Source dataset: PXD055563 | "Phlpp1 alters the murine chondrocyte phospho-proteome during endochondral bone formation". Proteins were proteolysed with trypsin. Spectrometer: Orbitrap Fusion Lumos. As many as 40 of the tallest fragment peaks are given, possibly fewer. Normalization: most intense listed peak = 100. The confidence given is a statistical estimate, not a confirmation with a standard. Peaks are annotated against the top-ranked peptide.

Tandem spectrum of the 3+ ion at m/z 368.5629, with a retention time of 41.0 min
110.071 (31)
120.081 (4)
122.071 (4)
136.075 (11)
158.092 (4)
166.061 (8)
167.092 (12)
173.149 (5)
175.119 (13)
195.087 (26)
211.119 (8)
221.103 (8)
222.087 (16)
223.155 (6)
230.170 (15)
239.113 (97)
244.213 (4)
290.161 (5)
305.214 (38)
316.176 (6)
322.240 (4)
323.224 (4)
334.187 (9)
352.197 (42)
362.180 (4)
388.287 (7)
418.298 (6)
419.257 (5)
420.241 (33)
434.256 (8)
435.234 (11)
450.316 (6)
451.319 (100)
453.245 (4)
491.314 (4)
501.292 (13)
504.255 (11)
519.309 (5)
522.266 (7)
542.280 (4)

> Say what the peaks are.
* 451.319 = y1+ +K[TMTpro]
* 239.113 = b2+ +TH
* 352.197 = b3+ +L
* 453.245 = b4+ +T
* 221.103 = b2-H2O+
* 334.187 = b3-H2O+
* 435.234 = b4-H2O+
* 522.266 = b5-H2O+
* 211.119 = a2+
* 110.071 = imm H
* 305.214 = tag ion

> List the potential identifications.
THLTSLK[TMTpro] - high, 95%

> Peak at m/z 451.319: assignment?
Ion: y1+. m/z: 451.319. Corresponds to the last residue (K), charge 1+.

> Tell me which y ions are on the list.
y1.

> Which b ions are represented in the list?
b2, b3 and b4.

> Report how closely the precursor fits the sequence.
Using the theoretical m/z of 368.5630, one obtains an error of -0.2 ppm.